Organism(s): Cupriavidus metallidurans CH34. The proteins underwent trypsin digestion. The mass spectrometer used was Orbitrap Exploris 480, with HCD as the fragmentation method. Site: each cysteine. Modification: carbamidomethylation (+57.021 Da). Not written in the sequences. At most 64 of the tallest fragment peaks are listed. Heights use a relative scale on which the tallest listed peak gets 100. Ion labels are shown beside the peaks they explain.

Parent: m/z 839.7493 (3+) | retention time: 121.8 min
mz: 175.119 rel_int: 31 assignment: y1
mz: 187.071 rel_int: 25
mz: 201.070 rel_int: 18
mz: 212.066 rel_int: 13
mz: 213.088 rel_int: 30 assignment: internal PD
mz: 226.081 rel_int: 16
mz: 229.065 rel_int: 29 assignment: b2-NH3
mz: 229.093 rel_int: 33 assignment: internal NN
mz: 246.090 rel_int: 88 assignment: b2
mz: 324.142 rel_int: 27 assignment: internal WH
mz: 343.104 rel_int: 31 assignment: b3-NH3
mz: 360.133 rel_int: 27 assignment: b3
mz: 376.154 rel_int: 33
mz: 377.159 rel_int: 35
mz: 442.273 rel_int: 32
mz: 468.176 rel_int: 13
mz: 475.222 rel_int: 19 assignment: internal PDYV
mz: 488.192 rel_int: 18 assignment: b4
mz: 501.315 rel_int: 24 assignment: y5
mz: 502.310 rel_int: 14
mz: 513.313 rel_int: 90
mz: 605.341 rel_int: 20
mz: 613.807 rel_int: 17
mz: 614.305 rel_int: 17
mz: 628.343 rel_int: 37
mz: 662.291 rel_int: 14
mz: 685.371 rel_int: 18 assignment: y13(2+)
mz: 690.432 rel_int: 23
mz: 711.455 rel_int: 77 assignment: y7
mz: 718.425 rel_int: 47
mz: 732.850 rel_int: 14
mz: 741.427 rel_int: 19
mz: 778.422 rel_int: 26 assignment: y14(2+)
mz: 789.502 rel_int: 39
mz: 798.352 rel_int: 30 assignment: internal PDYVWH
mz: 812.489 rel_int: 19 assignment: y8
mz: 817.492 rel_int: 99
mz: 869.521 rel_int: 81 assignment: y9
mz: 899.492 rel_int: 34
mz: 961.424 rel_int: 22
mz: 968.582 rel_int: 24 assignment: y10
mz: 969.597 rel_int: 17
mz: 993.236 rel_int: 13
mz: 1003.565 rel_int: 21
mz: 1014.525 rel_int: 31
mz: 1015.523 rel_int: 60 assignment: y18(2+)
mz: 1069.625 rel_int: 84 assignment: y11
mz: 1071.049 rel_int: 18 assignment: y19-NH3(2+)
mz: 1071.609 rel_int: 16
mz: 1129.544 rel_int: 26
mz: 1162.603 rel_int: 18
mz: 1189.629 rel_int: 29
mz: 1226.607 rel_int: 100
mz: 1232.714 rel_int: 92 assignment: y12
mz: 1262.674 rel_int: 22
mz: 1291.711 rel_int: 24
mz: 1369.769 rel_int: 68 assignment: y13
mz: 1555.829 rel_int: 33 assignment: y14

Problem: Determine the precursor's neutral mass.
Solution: 2516.226 Da, found by subtracting 1.00728 from the m/z and multiplying the difference by 3.

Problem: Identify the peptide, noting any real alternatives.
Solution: MNNQPDYVWHYTVGTPLAAIAR
Assignment confidence: firm, 99%
Probable co-eluting peptide: RTYLALVWGETPDDGTIDAPIGR (3+), giving y4 at 442.273, y5 at 513.313, b5 at 605.341, y6 at 628.343, b6 at 718.425, y7 at 741.427, b7 at 817.492, y9 at 899.492, b8 at 1003.565, y10 at 1014.525, y11 at 1129.544, b10 at 1189.629, y12 at 1226.607